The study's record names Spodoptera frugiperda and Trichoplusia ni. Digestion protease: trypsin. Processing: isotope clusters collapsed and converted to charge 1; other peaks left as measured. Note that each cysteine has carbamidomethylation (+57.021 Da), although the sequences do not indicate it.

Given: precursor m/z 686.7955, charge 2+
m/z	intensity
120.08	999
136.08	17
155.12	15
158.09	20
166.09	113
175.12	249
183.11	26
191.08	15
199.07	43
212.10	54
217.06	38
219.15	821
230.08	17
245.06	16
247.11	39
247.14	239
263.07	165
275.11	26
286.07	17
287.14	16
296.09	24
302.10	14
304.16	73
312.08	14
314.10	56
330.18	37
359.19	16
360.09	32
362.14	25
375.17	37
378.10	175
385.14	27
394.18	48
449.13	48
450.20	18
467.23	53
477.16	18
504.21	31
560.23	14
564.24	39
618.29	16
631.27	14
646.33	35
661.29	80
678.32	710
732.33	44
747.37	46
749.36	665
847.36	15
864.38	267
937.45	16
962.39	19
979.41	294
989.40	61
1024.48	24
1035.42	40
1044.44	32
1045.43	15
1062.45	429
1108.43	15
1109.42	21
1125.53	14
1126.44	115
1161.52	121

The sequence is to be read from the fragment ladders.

The neutral mass calculated from the precursor m/z 686.7955 and charge 2+ is 1371.576 Da.

y ions read from the C-terminal end; the starting point is water plus a proton (19.018):
y1 175.12: +156.10 = R
y2 304.16: +129.04 = E
y3 467.23: +163.07 = Y
y5 678.32: +211.09 = perhaps N + P (order unknown)
y6 749.36: +71.04 = A
y7 864.38: +115.02 = D
y8 979.41: +115.03 = D
y9 1126.44: +147.03 = M(+15.99)
Gap from the last y ion to MH+: 246.14 = perhaps F + V (order unknown)

From the N-terminus, the b series, with one proton (1.007) as its origin:
b2 247.14: +246.13 = perhaps F + V (order unknown)
b3 394.18: +147.04 = M(+15.99)

Partial sequence: [246.13]M[+15.9949]DDA[211.09]YER.

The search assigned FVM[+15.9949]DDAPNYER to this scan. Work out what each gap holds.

FV accounts for the 246.13 gap (calc. 246.137).
PN accounts for the 211.09 gap (calc. 211.096).
Calculated mass 1371.577 Da; observed 1371.576 Da.

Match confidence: very strong
Peak labels: Imm-F = 120.08 | Imm-Y = 136.08 | y1-NH3 = 158.09 | y1 = 175.12 | internal-PN = 212.10 | a2 = 219.15 | internal-VM[+15.9949] = 247.11 | b2 = 247.14 | internal-M[+15.9949]D = 263.07 | y2-NH3 = 287.14 | internal-DDA = 302.10 | y2 = 304.16 | b3-CH4SO = 330.18 | internal-VM[+15.9949]D = 362.14 | internal-PNY = 375.17 | internal-M[+15.9949]DD = 378.10 | b3 = 394.18 | internal-M[+15.9949]DDA = 449.13 | y3-NH3 = 450.20 | y3 = 467.23 | internal-VM[+15.9949]DD = 477.16 | internal-PNYE = 504.21 | b5-CH4SO = 560.23 | y4-NH3 = 564.24 | b6-CH4SO = 631.27 | y5-NH3 = 661.29 | y5 = 678.32 | y6-NH3 = 732.33 | y6 = 749.36 | y7-NH3 = 847.36 | y7 = 864.38 | y8-NH3 = 962.39 | y8 = 979.41 | y9-CH4SO = 1062.45 | y9-H2O = 1108.43 | y9-NH3 = 1109.42 | y9 = 1126.44 | y10-CH4SO = 1161.52